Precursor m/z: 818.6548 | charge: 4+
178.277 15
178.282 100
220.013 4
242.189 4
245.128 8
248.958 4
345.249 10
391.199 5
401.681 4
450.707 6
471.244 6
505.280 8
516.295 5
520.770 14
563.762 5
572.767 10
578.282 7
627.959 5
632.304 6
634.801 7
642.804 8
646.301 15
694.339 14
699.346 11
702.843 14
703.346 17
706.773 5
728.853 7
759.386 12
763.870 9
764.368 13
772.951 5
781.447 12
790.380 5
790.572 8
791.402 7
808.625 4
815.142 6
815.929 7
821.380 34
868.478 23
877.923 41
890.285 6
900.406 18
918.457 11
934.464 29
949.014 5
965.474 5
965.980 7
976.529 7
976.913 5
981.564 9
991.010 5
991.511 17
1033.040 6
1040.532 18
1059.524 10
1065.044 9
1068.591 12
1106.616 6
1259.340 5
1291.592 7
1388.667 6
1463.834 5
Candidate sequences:
1) AAEEKNEQPFFLILDELEDPHNLGSIM[+15.9949]R (90%)
Mods: oxidation on M27
Calculated mass: 3270.5867 Da
Explained intensity: 47%
Bond coverage: 11 of 27
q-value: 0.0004
From protein: Putative TrmH family tRNA/rRNA methyltransferase YacO (yacO, Q06753)
Residues: 89-116
Residues whose order the peaks leave open: A1-Q8, P9-F10, P20-R28
Assigned peaks:
mz,ion
877.923,y15 2+
821.380,y14 2+
934.464,y16 2+
1040.532,y9
900.406,b8
703.346,b12 2+ isotope
646.301,b11 2+
702.843,b12 2+
520.770,y9 2+
764.368,y13 2+ isotope
759.386,b13 2+
699.346,y12 2+
572.767,b10 2+
763.870,y13 2+
245.128,internal PF
505.280,internal PFFL
642.804,y11 2+
578.282,y10 2+
1291.592,b11
815.929,b14 2+
976.529,y9-CH4SO
791.402,y20 3+
450.707,b8 2+
471.244,internal ILDE
991.010,y17 2+
563.762,b10-H2O 2+

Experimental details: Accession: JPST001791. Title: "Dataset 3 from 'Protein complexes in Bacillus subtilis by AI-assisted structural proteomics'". This one is from Bacillus subtilis subsp. subtilis str. 168. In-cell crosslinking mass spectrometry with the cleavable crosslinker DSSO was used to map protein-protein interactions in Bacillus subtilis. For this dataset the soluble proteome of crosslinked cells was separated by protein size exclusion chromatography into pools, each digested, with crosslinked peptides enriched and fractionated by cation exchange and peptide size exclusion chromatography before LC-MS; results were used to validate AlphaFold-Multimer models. Cells crosslinked in suspension with DSSO, lysed; soluble proteome fractionated by protein SEC into pools; tryptic digestion; crosslinked peptides enriched by SCX and separated by peptide SEC; Orbitrap Fusion Lumos or Q Exactive HF LC-MS/MS. Recorded for this sample: strain: 168; material: cells, soluble proteome; treatment: in-cell crosslinking with DSSO; extract: crosslinked peptides enriched by cation exchange and size exclusion chromatography. The proteins had been digested by trypsin. The peptides were measured on Orbitrap Fusion Lumos.